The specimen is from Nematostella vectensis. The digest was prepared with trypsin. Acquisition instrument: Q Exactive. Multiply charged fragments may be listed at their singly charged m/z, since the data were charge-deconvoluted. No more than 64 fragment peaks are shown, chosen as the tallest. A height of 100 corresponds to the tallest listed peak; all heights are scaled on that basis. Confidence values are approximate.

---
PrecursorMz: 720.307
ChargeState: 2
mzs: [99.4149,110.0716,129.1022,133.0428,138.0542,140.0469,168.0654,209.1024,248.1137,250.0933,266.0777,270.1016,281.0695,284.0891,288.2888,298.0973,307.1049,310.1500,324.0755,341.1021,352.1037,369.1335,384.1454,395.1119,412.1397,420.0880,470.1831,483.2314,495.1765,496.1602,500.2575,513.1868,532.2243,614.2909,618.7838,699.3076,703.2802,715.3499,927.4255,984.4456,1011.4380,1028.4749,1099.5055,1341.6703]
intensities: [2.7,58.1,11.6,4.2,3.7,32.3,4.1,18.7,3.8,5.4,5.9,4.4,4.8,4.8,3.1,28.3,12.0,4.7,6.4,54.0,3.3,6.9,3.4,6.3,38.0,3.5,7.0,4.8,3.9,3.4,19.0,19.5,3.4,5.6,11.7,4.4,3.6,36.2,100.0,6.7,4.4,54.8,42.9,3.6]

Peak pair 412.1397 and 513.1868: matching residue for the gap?
Measured gap 101.0471 versus residue mass 101.0477: a match to threonine (T).

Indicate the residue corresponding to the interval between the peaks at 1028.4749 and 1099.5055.
The gap equals 71.0306 and corresponds to alanine (A), which has a residue mass of 71.0371.

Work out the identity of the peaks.
500.26 -> y4, 715.35 -> y6, 927.43 -> y8, 1028.47 -> y9, 1099.51 -> y10, 618.78 -> y11^2, 341.10 -> b2, 412.14 -> b3, 513.19 -> b4, 483.23 -> y4-NH3, 1011.44 -> y9-NH3, 495.18 -> b4-H2O, 384.15 -> a3, 209.10 -> int HA, 310.15 -> int HAT, 110.07 -> immonium H, 133.04 -> immonium C(cam)

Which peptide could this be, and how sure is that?
(+43.01)-C(+57.02)HATPDTNPNNR (strong, 90%)

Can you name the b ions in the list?
b2, b3 and b4.

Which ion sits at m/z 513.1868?
The ion b4 gives the peak at m/z 513.1868; it corresponds to the first 4 residues (CHAT), charge 1+.